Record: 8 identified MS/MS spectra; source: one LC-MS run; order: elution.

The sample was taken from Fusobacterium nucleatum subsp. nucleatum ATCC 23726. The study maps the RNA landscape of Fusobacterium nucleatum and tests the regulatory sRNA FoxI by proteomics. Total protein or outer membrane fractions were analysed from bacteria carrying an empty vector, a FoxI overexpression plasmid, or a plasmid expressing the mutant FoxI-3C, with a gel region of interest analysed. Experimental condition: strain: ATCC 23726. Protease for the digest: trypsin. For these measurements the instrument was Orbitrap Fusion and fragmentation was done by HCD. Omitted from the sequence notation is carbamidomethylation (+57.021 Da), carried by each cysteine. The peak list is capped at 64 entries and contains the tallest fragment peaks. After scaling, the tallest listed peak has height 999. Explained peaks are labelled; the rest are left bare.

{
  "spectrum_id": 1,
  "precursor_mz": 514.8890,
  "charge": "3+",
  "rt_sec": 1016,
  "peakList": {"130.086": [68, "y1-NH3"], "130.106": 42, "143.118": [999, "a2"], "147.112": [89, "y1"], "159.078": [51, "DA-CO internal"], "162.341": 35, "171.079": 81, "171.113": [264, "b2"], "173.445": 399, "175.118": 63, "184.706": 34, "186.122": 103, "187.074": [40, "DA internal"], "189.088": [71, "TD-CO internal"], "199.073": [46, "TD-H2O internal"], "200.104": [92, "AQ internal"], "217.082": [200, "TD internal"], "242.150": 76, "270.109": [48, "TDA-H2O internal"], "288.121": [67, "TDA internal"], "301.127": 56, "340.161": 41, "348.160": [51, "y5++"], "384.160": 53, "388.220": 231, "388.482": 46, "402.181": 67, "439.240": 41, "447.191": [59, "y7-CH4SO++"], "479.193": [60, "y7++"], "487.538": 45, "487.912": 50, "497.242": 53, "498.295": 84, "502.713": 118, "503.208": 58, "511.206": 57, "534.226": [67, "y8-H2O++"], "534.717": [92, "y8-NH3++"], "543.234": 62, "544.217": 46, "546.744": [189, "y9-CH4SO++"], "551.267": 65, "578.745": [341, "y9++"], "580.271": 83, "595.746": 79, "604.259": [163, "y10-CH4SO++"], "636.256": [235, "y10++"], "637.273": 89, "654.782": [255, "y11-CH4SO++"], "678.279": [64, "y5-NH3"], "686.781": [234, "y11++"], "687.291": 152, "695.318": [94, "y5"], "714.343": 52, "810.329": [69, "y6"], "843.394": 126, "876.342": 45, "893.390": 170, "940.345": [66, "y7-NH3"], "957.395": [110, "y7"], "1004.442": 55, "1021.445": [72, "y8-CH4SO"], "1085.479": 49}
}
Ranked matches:
- GLTDAQM[Oxidation]DDRM[Dioxidation]NK - good, 85%
Precursor neutral mass: 1541.645 Da

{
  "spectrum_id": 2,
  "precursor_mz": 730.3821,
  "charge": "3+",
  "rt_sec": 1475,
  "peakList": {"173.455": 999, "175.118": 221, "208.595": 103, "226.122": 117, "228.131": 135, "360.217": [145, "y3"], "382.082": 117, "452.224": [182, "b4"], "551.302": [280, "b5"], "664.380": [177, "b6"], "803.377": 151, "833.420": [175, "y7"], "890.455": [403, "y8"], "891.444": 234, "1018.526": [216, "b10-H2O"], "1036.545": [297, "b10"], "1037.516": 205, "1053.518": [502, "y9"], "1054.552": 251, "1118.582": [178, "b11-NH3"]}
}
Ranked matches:
- SINHVILGDSVYGTEDKNVK at M+1 - good, 90%
Precursor neutral mass: 2188.124 Da (M+1 peak)

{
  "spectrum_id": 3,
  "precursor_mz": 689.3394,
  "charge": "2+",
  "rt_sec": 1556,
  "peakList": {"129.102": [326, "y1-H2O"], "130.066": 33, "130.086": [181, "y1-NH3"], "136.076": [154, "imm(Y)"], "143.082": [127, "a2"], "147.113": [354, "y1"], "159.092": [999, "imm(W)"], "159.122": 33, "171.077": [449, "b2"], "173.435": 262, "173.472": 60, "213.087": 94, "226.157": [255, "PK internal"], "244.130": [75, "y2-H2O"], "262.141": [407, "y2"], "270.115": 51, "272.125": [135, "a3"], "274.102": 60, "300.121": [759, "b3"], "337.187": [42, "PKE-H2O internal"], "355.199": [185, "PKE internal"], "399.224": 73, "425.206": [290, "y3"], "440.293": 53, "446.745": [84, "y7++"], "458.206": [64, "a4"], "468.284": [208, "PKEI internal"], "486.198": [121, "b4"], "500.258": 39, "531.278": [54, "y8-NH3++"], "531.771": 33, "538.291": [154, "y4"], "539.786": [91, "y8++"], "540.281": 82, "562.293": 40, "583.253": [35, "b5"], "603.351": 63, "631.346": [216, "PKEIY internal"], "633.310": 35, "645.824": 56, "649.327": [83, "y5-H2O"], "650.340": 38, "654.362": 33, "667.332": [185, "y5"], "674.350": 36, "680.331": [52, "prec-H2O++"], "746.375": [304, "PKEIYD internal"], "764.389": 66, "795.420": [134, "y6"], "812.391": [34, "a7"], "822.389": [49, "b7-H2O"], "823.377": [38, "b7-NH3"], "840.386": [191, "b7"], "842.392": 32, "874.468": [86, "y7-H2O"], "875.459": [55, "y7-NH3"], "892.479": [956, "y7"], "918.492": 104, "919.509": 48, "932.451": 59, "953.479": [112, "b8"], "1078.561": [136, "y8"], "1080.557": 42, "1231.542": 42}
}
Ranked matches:
- [Delta:H(2)C(2)]-SGEWPKEIYDK - good, 85%
Precursor neutral mass: 1376.664 Da

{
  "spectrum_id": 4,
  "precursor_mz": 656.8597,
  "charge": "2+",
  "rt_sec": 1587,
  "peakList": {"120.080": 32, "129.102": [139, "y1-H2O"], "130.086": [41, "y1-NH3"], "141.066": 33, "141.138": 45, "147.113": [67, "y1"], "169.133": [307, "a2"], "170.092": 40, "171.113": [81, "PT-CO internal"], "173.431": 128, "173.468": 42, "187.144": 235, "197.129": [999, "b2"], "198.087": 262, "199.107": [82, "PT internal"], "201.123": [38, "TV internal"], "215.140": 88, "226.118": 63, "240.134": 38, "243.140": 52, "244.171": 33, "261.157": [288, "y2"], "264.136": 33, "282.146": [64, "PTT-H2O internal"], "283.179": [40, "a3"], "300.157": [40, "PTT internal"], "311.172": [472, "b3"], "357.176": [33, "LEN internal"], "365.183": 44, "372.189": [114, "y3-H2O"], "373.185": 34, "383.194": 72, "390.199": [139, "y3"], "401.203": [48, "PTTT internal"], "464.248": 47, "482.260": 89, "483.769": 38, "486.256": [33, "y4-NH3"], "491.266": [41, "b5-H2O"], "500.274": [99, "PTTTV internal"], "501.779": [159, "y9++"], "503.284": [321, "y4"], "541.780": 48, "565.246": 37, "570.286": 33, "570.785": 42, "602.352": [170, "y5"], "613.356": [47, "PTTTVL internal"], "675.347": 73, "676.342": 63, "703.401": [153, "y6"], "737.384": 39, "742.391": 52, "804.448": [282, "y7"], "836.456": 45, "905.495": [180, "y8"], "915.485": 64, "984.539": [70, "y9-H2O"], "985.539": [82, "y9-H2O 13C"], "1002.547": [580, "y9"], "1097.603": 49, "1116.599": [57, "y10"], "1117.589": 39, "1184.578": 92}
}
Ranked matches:
- [Delta:H(2)C(2)]-LGNPTTTVLENK - good, 90%
Precursor neutral mass: 1311.705 Da

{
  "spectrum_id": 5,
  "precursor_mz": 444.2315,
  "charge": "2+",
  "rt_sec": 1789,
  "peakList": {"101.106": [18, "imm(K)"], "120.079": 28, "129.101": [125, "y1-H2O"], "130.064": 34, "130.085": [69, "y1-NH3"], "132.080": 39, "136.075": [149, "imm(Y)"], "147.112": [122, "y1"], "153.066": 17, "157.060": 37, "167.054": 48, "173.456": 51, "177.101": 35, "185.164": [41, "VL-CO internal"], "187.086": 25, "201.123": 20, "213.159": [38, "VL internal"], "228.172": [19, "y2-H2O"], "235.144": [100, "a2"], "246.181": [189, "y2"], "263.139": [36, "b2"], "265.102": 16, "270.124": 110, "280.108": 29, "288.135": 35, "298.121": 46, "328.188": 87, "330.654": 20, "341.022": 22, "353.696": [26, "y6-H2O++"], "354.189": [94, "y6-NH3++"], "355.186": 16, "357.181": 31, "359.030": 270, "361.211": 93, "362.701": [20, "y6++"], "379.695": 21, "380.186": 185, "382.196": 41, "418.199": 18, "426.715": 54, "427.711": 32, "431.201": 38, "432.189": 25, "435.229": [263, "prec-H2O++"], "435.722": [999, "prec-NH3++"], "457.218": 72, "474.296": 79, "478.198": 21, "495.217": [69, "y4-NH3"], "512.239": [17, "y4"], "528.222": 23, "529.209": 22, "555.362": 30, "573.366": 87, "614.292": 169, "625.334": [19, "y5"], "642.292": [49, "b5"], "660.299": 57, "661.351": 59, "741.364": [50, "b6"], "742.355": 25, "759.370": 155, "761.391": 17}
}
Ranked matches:
- YVLDLVK with a calcium ion in place of two protons (+37.947 Da); the site is not settled - good, 90%
Precursor neutral mass: 886.448 Da

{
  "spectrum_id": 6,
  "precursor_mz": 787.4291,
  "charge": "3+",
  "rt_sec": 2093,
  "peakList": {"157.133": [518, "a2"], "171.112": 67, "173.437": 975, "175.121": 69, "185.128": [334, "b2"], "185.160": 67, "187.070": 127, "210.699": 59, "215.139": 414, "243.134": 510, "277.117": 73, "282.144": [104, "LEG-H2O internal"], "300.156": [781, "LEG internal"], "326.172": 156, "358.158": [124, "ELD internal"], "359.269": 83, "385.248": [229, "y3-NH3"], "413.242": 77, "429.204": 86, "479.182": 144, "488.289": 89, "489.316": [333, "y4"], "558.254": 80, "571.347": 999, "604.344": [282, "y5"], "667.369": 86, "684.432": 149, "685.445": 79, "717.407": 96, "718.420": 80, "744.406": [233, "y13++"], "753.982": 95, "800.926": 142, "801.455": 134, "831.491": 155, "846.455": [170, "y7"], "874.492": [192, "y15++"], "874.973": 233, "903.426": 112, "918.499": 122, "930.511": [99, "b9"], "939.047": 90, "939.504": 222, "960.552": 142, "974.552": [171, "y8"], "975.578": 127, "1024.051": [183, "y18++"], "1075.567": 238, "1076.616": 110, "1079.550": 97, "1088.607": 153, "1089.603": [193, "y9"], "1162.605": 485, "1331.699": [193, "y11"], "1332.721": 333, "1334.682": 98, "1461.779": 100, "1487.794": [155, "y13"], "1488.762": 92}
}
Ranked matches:
- ALEGLEFLGVELDKEIN[Deamidated]SVRK - firm, 98%
Precursor neutral mass: 2359.265 Da

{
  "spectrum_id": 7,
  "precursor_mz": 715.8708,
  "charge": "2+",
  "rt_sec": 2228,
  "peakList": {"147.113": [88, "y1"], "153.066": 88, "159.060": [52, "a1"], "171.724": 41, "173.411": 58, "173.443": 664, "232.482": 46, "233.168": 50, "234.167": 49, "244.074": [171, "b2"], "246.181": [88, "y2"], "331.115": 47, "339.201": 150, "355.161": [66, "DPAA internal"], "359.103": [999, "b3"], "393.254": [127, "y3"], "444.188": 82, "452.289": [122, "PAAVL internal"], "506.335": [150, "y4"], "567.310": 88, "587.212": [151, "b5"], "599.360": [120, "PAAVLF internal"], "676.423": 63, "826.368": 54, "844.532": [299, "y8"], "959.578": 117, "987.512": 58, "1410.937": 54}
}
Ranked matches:
- [Delta:H(2)C(2)]-CGDIDPAAVLFVK - good, 90%
Precursor neutral mass: 1429.727 Da

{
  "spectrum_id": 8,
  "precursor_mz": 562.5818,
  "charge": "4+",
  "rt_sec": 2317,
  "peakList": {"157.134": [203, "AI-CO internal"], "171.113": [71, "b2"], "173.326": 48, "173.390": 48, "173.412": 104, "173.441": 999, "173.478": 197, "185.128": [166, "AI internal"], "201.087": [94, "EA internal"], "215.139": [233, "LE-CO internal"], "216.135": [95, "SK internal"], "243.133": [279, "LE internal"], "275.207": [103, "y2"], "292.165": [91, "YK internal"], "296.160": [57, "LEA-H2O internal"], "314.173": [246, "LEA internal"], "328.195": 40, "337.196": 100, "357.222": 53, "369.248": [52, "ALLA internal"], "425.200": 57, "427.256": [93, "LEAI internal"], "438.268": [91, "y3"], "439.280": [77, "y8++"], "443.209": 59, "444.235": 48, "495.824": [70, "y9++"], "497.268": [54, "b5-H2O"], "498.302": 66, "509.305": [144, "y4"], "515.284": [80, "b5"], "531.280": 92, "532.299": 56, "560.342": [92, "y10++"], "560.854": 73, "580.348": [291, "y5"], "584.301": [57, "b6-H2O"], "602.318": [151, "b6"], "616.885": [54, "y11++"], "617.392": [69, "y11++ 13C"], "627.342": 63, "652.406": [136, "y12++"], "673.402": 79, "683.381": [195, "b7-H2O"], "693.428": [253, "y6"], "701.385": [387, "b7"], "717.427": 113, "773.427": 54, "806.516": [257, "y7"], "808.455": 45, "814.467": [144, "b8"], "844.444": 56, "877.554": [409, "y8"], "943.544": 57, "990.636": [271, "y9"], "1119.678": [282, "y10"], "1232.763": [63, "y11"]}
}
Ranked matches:
- GISKESVLEAIELALLAAYKK at M+1 - firm, 99%
Precursor neutral mass: 2246.298 Da (M+1 peak)